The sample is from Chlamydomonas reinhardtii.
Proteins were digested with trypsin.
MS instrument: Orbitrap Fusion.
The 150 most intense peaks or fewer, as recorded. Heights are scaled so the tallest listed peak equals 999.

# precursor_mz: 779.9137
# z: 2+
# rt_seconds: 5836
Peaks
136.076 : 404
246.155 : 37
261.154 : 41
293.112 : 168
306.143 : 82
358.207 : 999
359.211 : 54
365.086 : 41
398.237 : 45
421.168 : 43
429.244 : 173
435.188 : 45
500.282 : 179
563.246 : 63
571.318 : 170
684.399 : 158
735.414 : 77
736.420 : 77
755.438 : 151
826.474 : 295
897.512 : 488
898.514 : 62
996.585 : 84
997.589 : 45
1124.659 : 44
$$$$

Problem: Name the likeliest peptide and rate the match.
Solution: {"AAYEQVAAALAAAPGGK": "very high"}

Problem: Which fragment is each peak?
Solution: 136.08 is imm Y; 261.15 is y3; 293.11 is internal YE; 306.14 is b3; 358.21 is y4; 359.21 is y4 13C; 421.17 is internal YEQ; 429.24 is y5; 435.19 is b4; 500.28 is y6; 563.25 is b5; 571.32 is y7; 684.40 is y8; 755.44 is y9; 826.47 is y10; 897.51 is y11; 898.51 is y11 13C; 996.59 is y12; 997.59 is y12 13C

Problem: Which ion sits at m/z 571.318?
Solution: The identity of the m/z 571.318 peak is y7: the last 7 residues (AAAPGGK), charge 1+.

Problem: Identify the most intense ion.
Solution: The peak at m/z 358.207 comes from y4, that is, the last 4 residues (PGGK), charge 1+.

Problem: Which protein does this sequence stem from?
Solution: CYTH domain-containing protein (CHLRE_16g662200v5, A0A2K3CTM8), residues 86 to 102.

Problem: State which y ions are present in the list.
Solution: y3, y4, y5, y6, y7, y8, y9, y10, y11 and y12.